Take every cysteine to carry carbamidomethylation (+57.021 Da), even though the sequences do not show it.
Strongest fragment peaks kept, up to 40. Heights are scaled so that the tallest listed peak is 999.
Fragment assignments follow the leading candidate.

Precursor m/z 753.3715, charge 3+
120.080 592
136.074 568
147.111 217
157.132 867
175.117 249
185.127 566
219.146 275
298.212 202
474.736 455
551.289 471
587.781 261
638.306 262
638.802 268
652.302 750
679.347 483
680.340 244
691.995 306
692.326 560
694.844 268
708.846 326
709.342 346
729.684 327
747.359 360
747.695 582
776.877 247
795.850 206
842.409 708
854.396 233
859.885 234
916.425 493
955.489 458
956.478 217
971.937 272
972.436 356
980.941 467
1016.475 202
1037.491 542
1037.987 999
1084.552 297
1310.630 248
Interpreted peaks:
m/z 175.117: y1+ +R
m/z 551.289: y4+ +TFQ
m/z 679.347: y5+ +Q
m/z 842.409: y6+ +Y
m/z 955.489: y7+ +L
m/z 1310.630: y10+ +PEE
m/z 795.850: y12++ +LE[+37.9469]
m/z 859.885: y13++ +Q
m/z 916.425: y14++ +L
m/z 980.941: y15++ +E
m/z 1037.491: y16++ +L
m/z 691.995: y16+++
m/z 729.684: y17+++ +L
m/z 185.127: b2+ +AL
m/z 298.212: b3+ +L
m/z 971.937: y15-H2O++
m/z 972.436: y15-NH3++
m/z 157.132: a2+
m/z 747.359: precursor-H2O+++
m/z 747.695: precursor-NH3+++
m/z 120.080: imm(F)
m/z 136.074: imm(Y)
m/z 692.326: y16+++ iso1
m/z 1037.987: y16++ iso1
Best match: ALLELQLEPEELYQTFQR with a calcium ion in place of two protons (+37.947 Da) (unlocalised)
Confidence in the match: very likely
Could also be: n/a

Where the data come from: Digested with trypsin. MS instrument: Orbitrap Exploris 480 | fragmentation: HCD.